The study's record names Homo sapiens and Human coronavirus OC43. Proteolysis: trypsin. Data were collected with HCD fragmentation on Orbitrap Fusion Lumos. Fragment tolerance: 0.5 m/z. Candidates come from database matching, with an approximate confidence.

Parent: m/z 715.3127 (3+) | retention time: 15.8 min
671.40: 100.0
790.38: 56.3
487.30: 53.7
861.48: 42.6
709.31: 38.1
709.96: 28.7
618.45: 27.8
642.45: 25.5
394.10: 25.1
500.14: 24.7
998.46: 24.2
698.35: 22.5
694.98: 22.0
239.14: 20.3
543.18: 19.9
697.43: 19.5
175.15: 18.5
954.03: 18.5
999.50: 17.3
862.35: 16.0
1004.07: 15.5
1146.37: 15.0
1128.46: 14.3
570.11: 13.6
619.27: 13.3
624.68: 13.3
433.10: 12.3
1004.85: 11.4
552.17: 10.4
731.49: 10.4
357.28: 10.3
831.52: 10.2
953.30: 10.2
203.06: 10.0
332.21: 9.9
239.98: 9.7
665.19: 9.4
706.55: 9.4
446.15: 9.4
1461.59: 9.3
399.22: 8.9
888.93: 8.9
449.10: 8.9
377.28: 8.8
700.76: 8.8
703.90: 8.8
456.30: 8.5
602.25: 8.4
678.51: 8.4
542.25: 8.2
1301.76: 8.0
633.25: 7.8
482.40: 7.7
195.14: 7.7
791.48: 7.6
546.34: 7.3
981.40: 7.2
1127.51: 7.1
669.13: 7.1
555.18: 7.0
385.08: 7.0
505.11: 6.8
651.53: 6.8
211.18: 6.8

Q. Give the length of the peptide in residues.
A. Residues: 19.

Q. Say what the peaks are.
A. y1 +R = 175.15 | y3 +TT = 377.28 | y5 +IQ = 618.45 | y7 +GD = 790.38 | y8 +A = 861.48 | y9 +H = 998.46 | y10 +E = 1127.51 | y12 +SS = 1301.76 | y12^2 = 651.53 | y13 +C(cam) = 1461.59 | y13^2 = 731.49 | y15^2 +SL = 831.52 | y16^2 +D = 888.93 | y17^2 +E = 953.30 | y18^2 +T = 1004.07 | b2 +HT = 239.14 | b5 +EDS = 570.11 | b10 = 1146.37 | b13^2 +HAG = 706.55 | y4-H2O = 487.30 | y9-NH3 = 981.40 | b5-H2O = 552.17 | b6-H2O = 665.19 | b10-H2O = 1128.46 | b11-H2O^2 = 633.25 | b13-H2O^2 = 697.43 | a2 = 211.18 | a5 = 542.25 | y9^2 or b9-H2O^2 = 500.14 | b11^2 or y12-H2O^2 = 642.45 | precursor-H2O^3 = 709.31 | y5+i = 619.27 | y7+i = 791.48 | y8+i = 862.35 | y9+i = 999.50

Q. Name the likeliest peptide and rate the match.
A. HTEDSLC(cam)SSEHAGDIQTTR
Estimated confidence: 99%

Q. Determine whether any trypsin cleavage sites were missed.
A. Count: 0.

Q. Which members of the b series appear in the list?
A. b2, b5, b10 and b13.